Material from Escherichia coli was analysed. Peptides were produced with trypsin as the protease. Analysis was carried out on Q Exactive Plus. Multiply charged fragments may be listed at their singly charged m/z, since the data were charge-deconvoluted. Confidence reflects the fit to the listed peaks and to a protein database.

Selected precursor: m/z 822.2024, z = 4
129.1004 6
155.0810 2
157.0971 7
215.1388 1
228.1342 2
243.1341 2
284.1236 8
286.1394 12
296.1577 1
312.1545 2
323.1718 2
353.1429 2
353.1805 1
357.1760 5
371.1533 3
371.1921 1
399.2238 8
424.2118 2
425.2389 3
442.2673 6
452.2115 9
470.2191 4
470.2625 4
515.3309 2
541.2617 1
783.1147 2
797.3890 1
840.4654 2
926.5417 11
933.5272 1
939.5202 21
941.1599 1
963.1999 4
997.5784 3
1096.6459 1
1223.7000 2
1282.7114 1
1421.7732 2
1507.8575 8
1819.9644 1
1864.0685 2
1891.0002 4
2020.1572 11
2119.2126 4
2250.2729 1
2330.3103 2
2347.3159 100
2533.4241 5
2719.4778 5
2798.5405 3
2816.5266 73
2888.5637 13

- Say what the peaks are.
  515.33 = y(5), 926.54 = y(9), 997.58 = y(10), 1096.65 = y(11), 1282.71 = y(13), 1507.86 = y(15), 1864.07 = y(18), 2020.16 = y(20), 2119.21 = y(21), 2250.27 = y(22), 2347.32 = y(23), 783.11 = y(23)+++, 1223.70 = y(24)++, 2533.42 = y(25), 2719.48 = y(27), 2816.53 = y(28), 939.52 = y(28)+++, 963.20 = y(29)+++, 157.10 = b(2), 286.14 = b(3), 399.22 = b(4), 470.26 = b(5), 2330.31 = y(23)-NH3, 2798.54 = y(28)-H2O, 129.10 = a(2), 442.27 = a(5), 155.08 = internal-PG, 215.14 = internal-EL-CO, 228.13 = internal-NL, 243.13 = internal-EL, 284.12 = internal-PGE, 357.18 = internal-ADVA, 371.15 = internal-PGES

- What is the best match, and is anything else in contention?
  GVELAPGESVPMVGVVEKPKADVAPSNLAIVGR 99%

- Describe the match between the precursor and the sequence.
  Calc. m/z 822.2023, error +0.1 ppm.